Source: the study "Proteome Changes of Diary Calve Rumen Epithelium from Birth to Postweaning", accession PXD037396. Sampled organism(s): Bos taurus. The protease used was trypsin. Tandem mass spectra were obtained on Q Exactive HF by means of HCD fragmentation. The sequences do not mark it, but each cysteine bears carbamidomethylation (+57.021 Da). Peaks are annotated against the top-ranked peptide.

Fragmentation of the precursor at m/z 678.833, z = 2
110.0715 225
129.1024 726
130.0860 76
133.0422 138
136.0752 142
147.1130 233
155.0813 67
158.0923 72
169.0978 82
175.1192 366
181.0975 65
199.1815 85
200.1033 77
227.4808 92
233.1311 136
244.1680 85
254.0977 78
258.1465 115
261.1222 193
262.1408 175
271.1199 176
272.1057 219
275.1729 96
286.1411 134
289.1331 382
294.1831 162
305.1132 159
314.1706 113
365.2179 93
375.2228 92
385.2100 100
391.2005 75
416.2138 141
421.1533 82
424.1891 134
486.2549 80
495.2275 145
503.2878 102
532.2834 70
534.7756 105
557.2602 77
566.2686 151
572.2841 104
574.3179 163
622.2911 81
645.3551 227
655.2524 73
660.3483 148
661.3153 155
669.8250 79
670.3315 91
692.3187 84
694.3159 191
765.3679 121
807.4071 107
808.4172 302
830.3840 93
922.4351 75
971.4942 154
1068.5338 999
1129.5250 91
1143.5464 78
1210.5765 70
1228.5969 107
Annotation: y1-H2O at 129.10 | y1-NH3 at 130.09 | immonium C(cam) at 133.04 | immonium Y at 136.08 | y1 at 147.11 | internal AQ at 200.10 | internal PY-CO at 233.13 | internal PY at 261.12 | y2 at 262.14 | b2-H2O at 271.12 | b2-NH3 at 272.11 | b2 at 289.13 | y6-H2O++ at 314.17 | y3 at 375.22 | internal CPY at 421.15 | internal PYY at 424.19 | y8++ at 486.25 | internal PYYA at 495.23 | y4 at 503.29 | y9++ at 534.78 | y5 at 574.32 | y6 at 645.36 | prec-H2O++ at 669.83 | prec-NH3++ at 670.33 | internal PYYAAQ at 694.32 | y7 at 808.42 | y8 at 971.49 | y9 at 1068.53 | b10 at 1210.58
Likeliest peptide: KCPYYAAQLDK
P(correct): 99%
Modifications: only the fixed ones
Chemical formula: C61H93N15O18S
Intensity explained: 60%
Backbone bonds with an ion: 9 of 10
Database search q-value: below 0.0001
Protein's organism: Bos taurus